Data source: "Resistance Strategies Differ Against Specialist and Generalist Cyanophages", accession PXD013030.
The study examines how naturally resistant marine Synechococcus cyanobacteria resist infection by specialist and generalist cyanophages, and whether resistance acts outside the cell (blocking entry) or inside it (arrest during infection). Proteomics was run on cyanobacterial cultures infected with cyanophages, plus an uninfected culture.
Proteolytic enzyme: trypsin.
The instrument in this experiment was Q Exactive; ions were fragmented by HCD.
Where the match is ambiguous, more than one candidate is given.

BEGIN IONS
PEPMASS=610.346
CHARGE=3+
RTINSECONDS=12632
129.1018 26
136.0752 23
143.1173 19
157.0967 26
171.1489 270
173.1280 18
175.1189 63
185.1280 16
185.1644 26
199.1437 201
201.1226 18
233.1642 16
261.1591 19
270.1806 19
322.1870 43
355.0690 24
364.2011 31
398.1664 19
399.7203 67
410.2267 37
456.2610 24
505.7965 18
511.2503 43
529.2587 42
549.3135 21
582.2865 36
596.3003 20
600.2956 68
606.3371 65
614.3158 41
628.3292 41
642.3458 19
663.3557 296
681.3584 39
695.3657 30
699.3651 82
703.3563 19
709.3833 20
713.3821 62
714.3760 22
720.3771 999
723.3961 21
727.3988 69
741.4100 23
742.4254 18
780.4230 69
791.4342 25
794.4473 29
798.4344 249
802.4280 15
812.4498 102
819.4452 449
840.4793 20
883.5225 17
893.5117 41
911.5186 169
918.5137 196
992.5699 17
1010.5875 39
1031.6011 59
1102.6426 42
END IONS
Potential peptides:
- VVAGGTELAIVVGGGNIFR (high, 99%)
Molecular formula: C82H137N23O24
Theoretical neutral mass: 1828.0207 Da
Cleavages seen: 13 of 18
Ions assigned: VG-CO internal 129.10 | VG internal 157.10 | a2 171.15 | y1 175.12 | LA internal 185.13 | b2 199.14 | IF-CO internal 233.16 | IF internal 261.16 | b3 270.18 | y2 322.19 | y8++ 410.23 | y4 549.31 | b7-H2O 596.30 | y5 606.34 | b7 614.32 | y6 663.36 | y7-NH3 703.36 | b8-H2O 709.38 | y7 720.38 | b8 727.40 | y16++ 780.42 | b9 798.43 | y8 819.45 | a10 883.52 | b10-H2O 893.51 | b10 911.52 | y9 918.51 | b11-H2O 992.57 | b11 1010.59 | y10 1031.60 | y11 1102.64